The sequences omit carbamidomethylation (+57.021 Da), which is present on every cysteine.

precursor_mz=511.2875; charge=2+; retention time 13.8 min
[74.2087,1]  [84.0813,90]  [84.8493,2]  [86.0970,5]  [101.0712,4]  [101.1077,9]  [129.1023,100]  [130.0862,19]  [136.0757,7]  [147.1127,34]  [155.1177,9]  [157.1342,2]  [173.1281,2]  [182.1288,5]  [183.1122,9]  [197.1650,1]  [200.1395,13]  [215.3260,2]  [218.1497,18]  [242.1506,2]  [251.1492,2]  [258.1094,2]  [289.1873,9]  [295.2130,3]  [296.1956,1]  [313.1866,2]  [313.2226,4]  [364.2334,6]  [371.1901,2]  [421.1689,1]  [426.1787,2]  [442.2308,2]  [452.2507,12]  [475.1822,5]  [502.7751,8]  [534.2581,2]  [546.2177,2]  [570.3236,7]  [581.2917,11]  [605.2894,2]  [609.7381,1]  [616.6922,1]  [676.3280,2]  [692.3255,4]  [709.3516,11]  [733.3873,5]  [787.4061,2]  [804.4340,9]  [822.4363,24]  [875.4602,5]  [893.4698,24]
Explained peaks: y1+ +K 147.1127, y2+ +A 218.1497, y3+ +A 289.1873, y4+ +Y 452.2507, y5+ +E 581.2917, y6+ +Q 709.3516, y7+ +L 822.4363, y8+ +A 893.4698, b2+ +KA 200.1395, b3+ +L 313.2226, b5+ +QE 570.3236, b6+ +Y 733.3873, b8+ +AA 875.4602, y1-H2O+ 129.1023, y1-NH3+ 130.0862, y6-NH3+ 692.3255, b2-H2O+ 182.1288, b2-NH3+ 183.1122, b3-H2O+ 295.2130, b3-NH3+ 296.1956, b7-NH3+ 787.4061, a1+ 101.1077, precursor-NH3++ 502.7751, int(LQ) 242.1506, int(QE) 258.1094, int(ALQ) 313.1866, int(LQE) 371.1901, int(QEY) 421.1689, int(ALQE) 442.2308, int(LQEY) 534.2581, imm(K-NH3) 84.0813, imm(L/I) 86.0970, imm(Q) 101.0712, imm(Y) 136.0757
Candidate: KALQEYAAK
How sure: confident
Theoretical neutral mass: 1020.5604 Da
Error: +0.1 ppm
Bonds covered: 8 of 8
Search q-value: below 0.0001
Protein match: Complement component C6 (C6, P13671)
Order not shown by the fragments: none

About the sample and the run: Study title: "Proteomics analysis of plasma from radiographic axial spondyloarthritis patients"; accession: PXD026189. Sample origin: Homo sapiens. The digestion used trypsin. The mass spectrometer used for acquisition was Q Exactive HF.